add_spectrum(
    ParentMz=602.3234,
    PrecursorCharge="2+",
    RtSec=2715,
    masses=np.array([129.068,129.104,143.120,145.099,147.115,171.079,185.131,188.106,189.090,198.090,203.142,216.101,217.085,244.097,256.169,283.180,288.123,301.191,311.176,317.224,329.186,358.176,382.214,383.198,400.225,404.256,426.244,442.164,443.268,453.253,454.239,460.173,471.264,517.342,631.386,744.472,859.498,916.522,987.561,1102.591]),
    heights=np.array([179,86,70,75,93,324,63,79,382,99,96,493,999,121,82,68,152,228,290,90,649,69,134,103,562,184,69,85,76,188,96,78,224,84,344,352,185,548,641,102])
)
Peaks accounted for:
ion	m/z
y1 +K	147.115
y3 +GL	317.224
y4 +S	404.256
y5 +L	517.342
y6 +N	631.386
y7 +I	744.472
y8 +D	859.498
y9 +G	916.522
y10 +A	987.561
y11 +D	1102.591
b2 +TD	217.085
b3 +A	288.123
b5 +GD	460.173
y1-H2O	129.104
b5-H2O	442.164
a2	189.090
internal AG	129.068
internal DAG	244.097
ID: TDAGDINLSGLK
Assignment confidence: 0.99
Monoisotopic mass: 1202.6143 Da | Error: +14.9 ppm | Cleavages seen: 10 of 11 | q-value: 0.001 | From protein: DUF4097 family beta strand repeat-containing protein (RAK27_15330, A0AAW9K934) | Position in protein: 154-165 | Observed mass: 1202.632 Da | Order taken from the database: G10-L11

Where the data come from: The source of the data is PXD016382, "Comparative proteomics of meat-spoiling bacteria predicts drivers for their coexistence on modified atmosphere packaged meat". Proteins were digested with trypsin. Fragmentation was carried out by HCD, with Q Exactive HF-X as the instrument.